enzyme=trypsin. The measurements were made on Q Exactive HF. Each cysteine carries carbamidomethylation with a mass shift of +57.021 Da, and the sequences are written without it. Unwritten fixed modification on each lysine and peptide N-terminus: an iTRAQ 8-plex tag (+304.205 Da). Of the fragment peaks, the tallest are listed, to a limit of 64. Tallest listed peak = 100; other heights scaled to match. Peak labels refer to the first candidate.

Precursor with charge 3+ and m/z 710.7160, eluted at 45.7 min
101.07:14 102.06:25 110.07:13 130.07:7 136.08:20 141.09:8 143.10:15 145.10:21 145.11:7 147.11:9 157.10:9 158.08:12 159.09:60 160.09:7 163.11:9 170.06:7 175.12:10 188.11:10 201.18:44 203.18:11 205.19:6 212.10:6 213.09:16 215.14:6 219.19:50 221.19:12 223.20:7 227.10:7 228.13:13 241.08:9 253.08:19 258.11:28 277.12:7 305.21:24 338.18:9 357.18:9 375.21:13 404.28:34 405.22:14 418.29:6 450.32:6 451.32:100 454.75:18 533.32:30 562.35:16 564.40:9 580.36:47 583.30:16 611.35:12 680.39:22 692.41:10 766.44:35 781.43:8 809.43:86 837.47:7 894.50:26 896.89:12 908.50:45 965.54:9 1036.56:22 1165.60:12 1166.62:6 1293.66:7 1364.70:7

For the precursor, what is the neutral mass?
From (m/z − 1.00728) × 3 we get 2129.126 Da.

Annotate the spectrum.
451.32,y1 +K
580.36,y2 +E
766.44,y3 +W
837.47,y4 +A
894.50,y5 +G
965.54,y6 +A
404.28,b1 +V
533.32,b2 +E
680.39,b3 +F
809.43,b4 +E
908.50,b5 +V
1036.56,b6 +Q
1165.60,b7 +E
1293.66,b9 +AG
1364.70,b10 +A
562.35,y2-18
375.21,y3-17^2
781.43,a4
228.13,internal VQ
258.11,internal QE
277.12,internal EF
357.18,internal EVQ
101.07,immonium Q
102.06,immonium E
159.09,immonium W

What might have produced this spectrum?
VEFEVQEAGAWEK
Confidence: high, 99%

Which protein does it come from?
Condensation domain-containing protein (C7M84_010484, A0A3R7MW89), residues 168 to 180.

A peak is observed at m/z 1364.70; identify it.
The identity of the m/z 1364.70 peak is b10: the first 10 residues (VEFEVQEAGA), charge 1+.

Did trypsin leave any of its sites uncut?
The peptide contains none.